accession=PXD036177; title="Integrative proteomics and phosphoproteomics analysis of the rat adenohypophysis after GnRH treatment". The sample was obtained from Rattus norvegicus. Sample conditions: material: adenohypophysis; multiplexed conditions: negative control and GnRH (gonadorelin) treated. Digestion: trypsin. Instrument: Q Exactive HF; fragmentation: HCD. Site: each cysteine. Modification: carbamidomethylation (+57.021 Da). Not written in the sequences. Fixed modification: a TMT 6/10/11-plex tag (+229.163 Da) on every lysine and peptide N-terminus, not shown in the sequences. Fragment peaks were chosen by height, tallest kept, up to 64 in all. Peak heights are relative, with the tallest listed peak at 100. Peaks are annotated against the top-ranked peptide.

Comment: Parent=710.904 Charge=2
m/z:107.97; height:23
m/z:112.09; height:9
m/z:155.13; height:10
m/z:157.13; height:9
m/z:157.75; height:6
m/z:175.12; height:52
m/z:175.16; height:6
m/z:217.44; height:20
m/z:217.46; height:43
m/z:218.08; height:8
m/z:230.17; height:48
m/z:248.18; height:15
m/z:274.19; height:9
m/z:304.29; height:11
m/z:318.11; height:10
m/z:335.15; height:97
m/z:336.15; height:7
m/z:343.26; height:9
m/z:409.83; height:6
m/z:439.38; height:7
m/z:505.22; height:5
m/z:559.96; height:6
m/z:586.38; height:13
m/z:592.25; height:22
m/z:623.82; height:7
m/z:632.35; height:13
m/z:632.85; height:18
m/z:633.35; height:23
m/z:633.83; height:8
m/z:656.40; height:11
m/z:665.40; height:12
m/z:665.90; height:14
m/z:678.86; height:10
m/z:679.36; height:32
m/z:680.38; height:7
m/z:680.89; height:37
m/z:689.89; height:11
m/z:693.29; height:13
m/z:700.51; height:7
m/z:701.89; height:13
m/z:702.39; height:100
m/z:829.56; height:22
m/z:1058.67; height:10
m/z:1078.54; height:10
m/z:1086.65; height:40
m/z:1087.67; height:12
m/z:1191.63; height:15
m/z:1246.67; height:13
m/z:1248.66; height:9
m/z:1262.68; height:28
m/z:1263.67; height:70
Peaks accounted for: y(1) +R = 175.12; y(2) +C = 335.15; y(4) +QE = 592.25; y(6) +KE = 1078.54; b(1) +L = 343.26; b(2) +K = 700.51; b(3) +E = 829.56; b(5) +QE = 1086.65; b(6) +C = 1246.67; precursor-H2O++ = 701.89; precursor-NH3++ = 702.39; imm R-NH3 = 112.09; cleaved tag = 230.17
Assignment: LKEQECR [0.95]
Modifications: only the fixed ones; Theoretical neutral mass: 1419.7910 Da; Bond coverage: 5 of 6; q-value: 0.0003; Protein: ATPase H+ transporting V0 subunit D1 (Atp6v0d1, F7FFW7); Observed mass: 1419.793 Da